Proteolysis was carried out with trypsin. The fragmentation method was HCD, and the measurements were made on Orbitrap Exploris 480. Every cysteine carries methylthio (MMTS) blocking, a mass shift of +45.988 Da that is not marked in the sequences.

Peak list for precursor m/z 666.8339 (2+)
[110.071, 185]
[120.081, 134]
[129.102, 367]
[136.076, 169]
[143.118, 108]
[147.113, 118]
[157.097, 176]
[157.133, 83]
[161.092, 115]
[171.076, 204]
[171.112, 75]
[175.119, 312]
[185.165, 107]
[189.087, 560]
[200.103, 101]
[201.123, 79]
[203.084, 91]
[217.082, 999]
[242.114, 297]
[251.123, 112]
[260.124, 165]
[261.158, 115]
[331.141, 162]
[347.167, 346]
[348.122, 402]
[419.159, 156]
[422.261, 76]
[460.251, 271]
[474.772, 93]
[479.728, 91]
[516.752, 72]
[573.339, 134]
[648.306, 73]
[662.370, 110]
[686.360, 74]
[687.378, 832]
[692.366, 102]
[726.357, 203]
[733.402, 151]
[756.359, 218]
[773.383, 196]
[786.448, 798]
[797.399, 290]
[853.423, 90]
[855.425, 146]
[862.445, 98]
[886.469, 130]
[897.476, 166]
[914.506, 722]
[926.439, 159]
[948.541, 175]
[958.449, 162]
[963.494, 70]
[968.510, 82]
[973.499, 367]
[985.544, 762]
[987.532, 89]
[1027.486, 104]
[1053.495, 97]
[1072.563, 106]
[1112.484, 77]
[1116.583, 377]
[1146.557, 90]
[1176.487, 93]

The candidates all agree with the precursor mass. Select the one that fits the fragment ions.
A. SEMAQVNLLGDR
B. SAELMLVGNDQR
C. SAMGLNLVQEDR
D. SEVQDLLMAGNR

The answer is A, SEMAQVNLLGDR. Match counts for b and y ions: 12 for A, 1 for B, 1 for C and 3 for D.

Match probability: 99%
Fragment annotation: 143.118 -> internal LG-CO, 171.112 -> internal LG, 175.119 -> y1, 189.087 -> a2, 200.103 -> internal AQ, 203.084 -> internal MA, 217.082 -> b2, 331.141 -> internal MAQ, 347.167 -> y3, 348.122 -> b3, 419.159 -> b4, 460.251 -> y4, 573.339 -> y5, 687.378 -> y6, 786.448 -> y7, 897.476 -> y8-NH3, 914.506 -> y8, 968.510 -> y9-NH3, 985.544 -> y9, 1116.583 -> y10